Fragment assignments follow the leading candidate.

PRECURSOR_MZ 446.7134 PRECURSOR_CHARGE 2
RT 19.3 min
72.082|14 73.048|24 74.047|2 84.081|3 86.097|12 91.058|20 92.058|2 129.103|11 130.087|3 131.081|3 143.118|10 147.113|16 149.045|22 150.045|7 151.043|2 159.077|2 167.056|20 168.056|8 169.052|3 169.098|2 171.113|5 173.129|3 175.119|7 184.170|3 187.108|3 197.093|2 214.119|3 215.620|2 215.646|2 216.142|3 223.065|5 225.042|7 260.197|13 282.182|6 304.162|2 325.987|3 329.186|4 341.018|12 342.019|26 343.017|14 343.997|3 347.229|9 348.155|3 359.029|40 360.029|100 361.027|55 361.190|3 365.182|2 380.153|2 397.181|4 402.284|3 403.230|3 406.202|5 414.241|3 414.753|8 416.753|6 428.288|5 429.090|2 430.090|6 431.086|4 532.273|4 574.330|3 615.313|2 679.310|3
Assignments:
m/z 72.082: immonium V
m/z 175.119: y1+
m/z 197.093: b2-NH3+
m/z 214.119: b2+
m/z 304.162: y2+
m/z 365.182: y6-CH4SO++
m/z 397.181: y6++
m/z 403.230: y3+
m/z 532.273: y4+
m/z 615.313: y5-CH4SO+
m/z 679.310: y5+
Interpretation: VNM[Oxidation]EVER (confidence 0.90)
PTMs: oxidation on M3
Formula: C35H61N11O14S
Monoisotopic mass: 891.4120 Da
Intensity explained: 8%
Backbone bonds with an ion: 6 of 6
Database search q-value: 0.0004
Source protein: FtsH protease (FTSH, D8LBE1)
Position in protein: 658-664
Species: Ectocarpus siliculosus
Measured neutral mass: 891.412 Da

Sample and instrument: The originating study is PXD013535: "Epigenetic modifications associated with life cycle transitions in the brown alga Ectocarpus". The biological source of the sample is Ectocarpus siliculosus. Sample details: strain: Ec32; material: histones from isolated nuclei; extract: acid-extracted histones, SDS-PAGE gel band, protease digest. Proteins were cut into peptides with trypsin. Instrument: Q Exactive HF-X, HCD.